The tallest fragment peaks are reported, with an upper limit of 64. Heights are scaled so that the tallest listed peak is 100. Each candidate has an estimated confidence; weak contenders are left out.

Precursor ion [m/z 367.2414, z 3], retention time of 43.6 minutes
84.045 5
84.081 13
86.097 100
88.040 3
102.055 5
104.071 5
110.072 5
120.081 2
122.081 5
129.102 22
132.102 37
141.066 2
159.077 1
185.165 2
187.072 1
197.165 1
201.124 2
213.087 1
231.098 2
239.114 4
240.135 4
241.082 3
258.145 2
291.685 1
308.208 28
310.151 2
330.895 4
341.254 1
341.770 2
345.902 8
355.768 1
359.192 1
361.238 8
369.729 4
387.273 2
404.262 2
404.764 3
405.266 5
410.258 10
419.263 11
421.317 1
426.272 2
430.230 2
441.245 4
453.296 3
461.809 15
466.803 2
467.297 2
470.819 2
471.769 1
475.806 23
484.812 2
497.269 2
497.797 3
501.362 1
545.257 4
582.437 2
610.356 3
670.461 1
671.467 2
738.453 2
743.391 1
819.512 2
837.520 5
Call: EEKKIKVIL 90%
PTMs: none | Formula: C51H94N12O14 | Monoisotopic mass: 1098.7012 Da | Precursor error: +1.0 ppm | Protein: Tyrosine-protein kinase JAK1 (JAK1, P23458) | Residues the ladder does not order: I5-I8
Peak assignments: imm L/I (86.097); y_1 (132.102); b_8-18^2+ (475.806); imm K-17 (84.081); b_7-18^2+ (419.263); prec-18^3+ (361.238); imm E-18 (84.045); a_1 (102.055); b_7-18 (837.520); b_6-18^2+ (369.729); b_5-18 (610.356); b_2-18 (241.082); b_8^2+ (484.812); b_4-18 (497.269); b_4^2+ (258.145); b_6-18 (738.453); a_2 (231.098); a_3 (359.192); y_7^2+ (421.317); internal IKV (341.254)

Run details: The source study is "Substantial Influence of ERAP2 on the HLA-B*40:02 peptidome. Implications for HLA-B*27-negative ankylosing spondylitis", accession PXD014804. The sample originates from Homo sapiens. Sample details: strain: HMy2.C1R transfected with HLA-B*40:02; material: B lymphoblastoid cells; extract: HLA class I-bound peptides (W6/32 immunoaffinity, acid elution). No protease step here; the peptides were measured undigested. Fragmentation was carried out by HCD, with Q Exactive as the instrument.